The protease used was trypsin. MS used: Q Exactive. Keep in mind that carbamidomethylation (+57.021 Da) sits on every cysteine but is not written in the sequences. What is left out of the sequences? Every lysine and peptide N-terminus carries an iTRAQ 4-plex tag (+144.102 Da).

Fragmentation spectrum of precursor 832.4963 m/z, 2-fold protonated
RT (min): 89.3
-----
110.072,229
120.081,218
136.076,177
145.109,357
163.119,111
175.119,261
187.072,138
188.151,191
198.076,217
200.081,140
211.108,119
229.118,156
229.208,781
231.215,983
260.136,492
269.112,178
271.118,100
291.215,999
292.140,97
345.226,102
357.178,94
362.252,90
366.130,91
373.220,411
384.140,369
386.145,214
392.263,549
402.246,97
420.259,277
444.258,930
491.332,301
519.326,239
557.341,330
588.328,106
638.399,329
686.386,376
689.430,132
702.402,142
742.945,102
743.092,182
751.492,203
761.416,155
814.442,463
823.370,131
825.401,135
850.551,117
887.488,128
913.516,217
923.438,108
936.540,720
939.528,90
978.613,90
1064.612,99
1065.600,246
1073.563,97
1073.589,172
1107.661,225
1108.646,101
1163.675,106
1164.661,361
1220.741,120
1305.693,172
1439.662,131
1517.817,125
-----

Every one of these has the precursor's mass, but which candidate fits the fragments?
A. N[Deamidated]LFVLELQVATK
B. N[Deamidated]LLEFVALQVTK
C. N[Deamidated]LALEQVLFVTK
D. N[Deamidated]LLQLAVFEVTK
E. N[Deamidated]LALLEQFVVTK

C fits best. Ion matches (b and y): 4 for A, 5 for B, 16 for C, 5 for D and 9 for E.

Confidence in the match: 99%
Peak identities: 120.081 imm(F) | 145.109 whole tag | 260.136 b1 | 291.215 y1 | 345.226 a2 | 357.178 int(EQV) | 373.220 b2 | 392.263 y2 | 444.258 b3 | 491.332 y3 | 557.341 b4 | 638.399 y4 | 686.386 b5 | 751.492 y5 | 814.442 b6 | 850.551 y6 | 913.516 b7 | 978.613 y7 | 1107.661 y8 | 1220.741 y9